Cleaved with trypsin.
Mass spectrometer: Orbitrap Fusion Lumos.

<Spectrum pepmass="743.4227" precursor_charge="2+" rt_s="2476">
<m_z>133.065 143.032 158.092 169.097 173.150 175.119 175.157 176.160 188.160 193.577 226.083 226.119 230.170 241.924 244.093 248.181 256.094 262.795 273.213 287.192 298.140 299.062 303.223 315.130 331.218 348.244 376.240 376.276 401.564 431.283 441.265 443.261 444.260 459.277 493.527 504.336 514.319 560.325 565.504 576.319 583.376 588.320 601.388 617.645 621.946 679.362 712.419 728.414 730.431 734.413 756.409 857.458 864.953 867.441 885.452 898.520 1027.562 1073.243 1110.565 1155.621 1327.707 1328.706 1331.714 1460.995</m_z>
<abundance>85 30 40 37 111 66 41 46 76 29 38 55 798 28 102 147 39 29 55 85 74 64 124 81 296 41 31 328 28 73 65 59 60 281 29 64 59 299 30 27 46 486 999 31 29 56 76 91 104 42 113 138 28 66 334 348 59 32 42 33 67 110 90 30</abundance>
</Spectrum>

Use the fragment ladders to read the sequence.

The precursor's neutral mass is 1484.831 Da, given m/z 743.4227 and charge 2+.

y ions in order from the C-terminus, measured from water plus a proton (19.018):
y1 376.276: +357.258 = K(+229.16)
y2 504.336: +128.060 = Q
y3 601.388: +97.052 = P
y4 730.431: +129.043 = E
y6 898.520: +168.089 = a gap, perhaps A + P
y7 1027.562: +129.042 = E
y8 1155.621: +128.059 = Q
Subtract the last y ion from the whole peptide (MH+): 330.22 = T with the terminal +229.16

The b ladder begins at 1.007 (a proton) and is read from the N-terminus:
b1 331.218: +330.211 = T with the terminal +229.16
b2 459.277: +128.059 = Q
b3 588.320: +129.043 = E
b5 756.409: +168.089 = a gap, perhaps A + P
b6 885.452: +129.043 = E
b8 1110.565: +225.113 = a gap, perhaps P + Q
Delta (MH+ - H2O - last b): 357.26 = K(+229.16)

What the steps support is (+229.16)-TQE[gap 168.089]EPQK(+229.16); they leave the rest open.

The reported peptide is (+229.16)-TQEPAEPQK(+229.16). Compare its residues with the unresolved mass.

- PA: calculated 168.090, observed 168.089
Total: 1484.824 Da calculated, 1484.831 Da from the precursor.

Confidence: 99%
Explained peaks: 601.39 (y3), 230.17 (whole tag), 588.32 (b3), 898.52 (y6), 885.45 (b6), 376.28 (y1), 560.33 (a3), 331.22 (b1), 459.28 (b2), 857.46 (a6), 303.22 (a1), 756.41 (b5), 730.43 (y4), 728.41 (a5), 712.42 (y4-H2O), 298.14 (internal EPA), 431.28 (a2), 867.44 (b6-H2O), 441.27 (b2-H2O), 504.34 (y2), 1027.56 (y7), 226.12 (internal PQ), 583.38 (y3-H2O), 1110.57 (b8), 734.41 (prec-H2O²⁺), 169.10 (internal PA), 1155.62 (y8)